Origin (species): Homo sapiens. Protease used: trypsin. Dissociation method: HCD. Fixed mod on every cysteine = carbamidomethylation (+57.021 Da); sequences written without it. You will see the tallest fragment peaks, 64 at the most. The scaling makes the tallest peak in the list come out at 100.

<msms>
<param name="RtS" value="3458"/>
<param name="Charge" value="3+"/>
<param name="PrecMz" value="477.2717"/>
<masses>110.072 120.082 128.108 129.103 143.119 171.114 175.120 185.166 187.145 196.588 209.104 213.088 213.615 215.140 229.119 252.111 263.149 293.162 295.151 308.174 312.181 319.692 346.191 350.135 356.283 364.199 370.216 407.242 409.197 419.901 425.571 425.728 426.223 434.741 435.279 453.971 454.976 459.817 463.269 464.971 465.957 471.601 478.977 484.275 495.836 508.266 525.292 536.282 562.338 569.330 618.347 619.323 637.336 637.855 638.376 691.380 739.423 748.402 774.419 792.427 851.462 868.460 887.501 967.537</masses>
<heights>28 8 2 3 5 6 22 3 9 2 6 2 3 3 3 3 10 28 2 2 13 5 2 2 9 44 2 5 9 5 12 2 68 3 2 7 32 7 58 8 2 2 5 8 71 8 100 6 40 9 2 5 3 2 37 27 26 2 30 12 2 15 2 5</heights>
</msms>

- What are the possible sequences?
  (+42.01)-LHAVVETLVNHR, 0.99

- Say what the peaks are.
  110.072 [immonium H] | 128.108 [a_1] | 143.119 [internal AV-CO] | 171.114 [internal AV] | 175.120 [y_1] | 187.145 [internal TL-CO] | 209.104 [internal HA] | 213.615 [y_3^2] | 215.140 [internal TL] | 229.119 [internal VE] | 252.111 [internal NH] | 263.149 [y_4^2] | 293.162 [b_2] | 295.151 [y_2-NH3] | 308.174 [internal HAV] | 312.181 [y_2] | 319.692 [y_5^2] | 346.191 [b_6^2] | 364.199 [b_3] | 370.216 [y_6^2] | 407.242 [internal HAVV] | 409.197 [y_3-NH3] | 425.571 [y_11^3] | 425.728 [y_7-H2O^2] | 426.223 [y_3] | 434.741 [y_7^2] | 463.269 [b_4] | 484.275 [y_8^2] | 508.266 [y_4-NH3] | 525.292 [y_4] | 562.338 [b_5] | 569.330 [y_10^2] | 637.855 [y_11^2] | 638.376 [y_5] | 691.380 [b_6] | 739.423 [y_6] | 774.419 [b_7-H2O] | 792.427 [b_7] | 868.460 [y_7] | 887.501 [b_8-H2O] | 967.537 [y_8]